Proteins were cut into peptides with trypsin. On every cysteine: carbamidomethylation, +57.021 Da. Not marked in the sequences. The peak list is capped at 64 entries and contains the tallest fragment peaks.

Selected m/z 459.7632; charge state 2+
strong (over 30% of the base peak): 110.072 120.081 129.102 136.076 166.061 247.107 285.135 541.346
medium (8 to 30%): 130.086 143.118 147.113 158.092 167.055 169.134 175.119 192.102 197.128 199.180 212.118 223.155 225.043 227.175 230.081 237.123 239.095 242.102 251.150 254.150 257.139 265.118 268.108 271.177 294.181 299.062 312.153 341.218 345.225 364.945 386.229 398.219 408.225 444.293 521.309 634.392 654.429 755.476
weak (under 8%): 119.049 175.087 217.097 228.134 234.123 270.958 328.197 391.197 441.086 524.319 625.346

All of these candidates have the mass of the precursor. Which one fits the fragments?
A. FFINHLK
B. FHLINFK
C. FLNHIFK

FHLINFK, candidate B.

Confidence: 99%
Peak labels: [(110.07, "imm. H"), (120.08, "imm. F"), (129.10, "y1-H2O"), (130.09, "y1-NH3"), (147.11, "y1"), (257.14, "a2"), (285.14, "b2"), (294.18, "y2"), (341.22, "internal-LIN"), (386.23, "y6++"), (391.20, "y3-NH3"), (398.22, "b3"), (408.23, "y3"), (521.31, "y4"), (625.35, "b5"), (634.39, "y5")]